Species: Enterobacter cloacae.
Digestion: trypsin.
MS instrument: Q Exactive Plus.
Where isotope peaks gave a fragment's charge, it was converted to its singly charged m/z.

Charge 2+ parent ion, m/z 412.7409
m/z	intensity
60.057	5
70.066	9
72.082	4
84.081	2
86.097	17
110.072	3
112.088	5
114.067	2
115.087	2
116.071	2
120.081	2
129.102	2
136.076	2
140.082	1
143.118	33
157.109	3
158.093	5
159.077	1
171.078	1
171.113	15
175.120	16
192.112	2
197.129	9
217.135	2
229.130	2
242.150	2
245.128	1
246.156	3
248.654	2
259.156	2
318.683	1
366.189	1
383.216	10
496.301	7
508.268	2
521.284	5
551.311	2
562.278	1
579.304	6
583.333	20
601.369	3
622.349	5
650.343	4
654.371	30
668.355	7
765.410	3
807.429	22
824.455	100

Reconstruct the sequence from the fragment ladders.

Converting the precursor at m/z 412.7409 (2+) to neutral mass gives 823.467 Da.

Reading the y ions from the C-terminus, with water plus a proton (19.018) as the start:
y1 175.120: +156.102 = R
y2 246.156: +71.036 = A
y3 383.216: +137.060 = H
y4 496.301: +113.085 = L/I
y5 583.333: +87.032 = S
y6 654.371: +71.038 = A
From the final y ion to the full peptide (MH+): 170.10 = perhaps A + V, or G + L/I (order unknown)

From a start of one proton (1.007), the b ions read from the N-terminal end:
b2 171.113: +170.106 = perhaps A + V, or G + L/I (order unknown)
b3 242.150: +71.037 = A

Sequence with mass gaps: (170.106 Da)ASLHAR. Each L may be isoleucine.

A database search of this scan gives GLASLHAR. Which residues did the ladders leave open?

GL weighs 170.106, for the gap of 170.106.
Peptide mass: 823.466 Da (calculated).

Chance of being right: 99%
Assigned peaks:
a2: 143.118
y6: 654.371
y5: 583.333
imm L/I: 86.097
y1: 175.120
b2: 171.113
y3: 383.216
y4: 496.301
imm R-NH3: 112.088
y1-NH3: 158.093
imm H: 110.072
y2: 246.156
y1-H2O: 157.109
b3: 242.150
y4++: 248.654
y2-NH3: 229.130
y3-NH3: 366.189
y6-H2O++: 318.683
AS internal: 159.077